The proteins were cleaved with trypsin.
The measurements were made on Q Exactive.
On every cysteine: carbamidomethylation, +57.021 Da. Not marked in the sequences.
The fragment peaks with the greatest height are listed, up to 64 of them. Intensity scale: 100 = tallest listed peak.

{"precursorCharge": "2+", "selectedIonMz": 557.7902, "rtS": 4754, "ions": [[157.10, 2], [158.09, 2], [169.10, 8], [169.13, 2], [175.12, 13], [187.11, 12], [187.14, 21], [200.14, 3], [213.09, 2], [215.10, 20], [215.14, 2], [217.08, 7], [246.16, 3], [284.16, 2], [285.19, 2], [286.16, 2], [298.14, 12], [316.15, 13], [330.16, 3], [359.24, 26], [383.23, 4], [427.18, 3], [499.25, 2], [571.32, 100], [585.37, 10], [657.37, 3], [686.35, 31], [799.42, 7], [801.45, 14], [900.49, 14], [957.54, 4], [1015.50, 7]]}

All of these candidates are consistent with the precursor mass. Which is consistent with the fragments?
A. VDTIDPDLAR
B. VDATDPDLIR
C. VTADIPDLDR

It's A: VDTIDPDLAR.

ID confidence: 99%
Peak annotations: 158.09: y1-NH3 | 175.12: y1 | 187.11: a2 | 187.14: int. TI-CO | 213.09: int. DP | 215.10: b2 | 215.14: int. TI | 217.08: int. DT | 246.16: y2 | 286.16: y5++ | 298.14: b3-H2O | 316.15: b3 | 330.16: int. DTI | 359.24: y3 | 499.25: y9-H2O++ | 571.32: y5 | 686.35: y6 | 799.42: y7 | 900.49: y8 | 1015.50: y9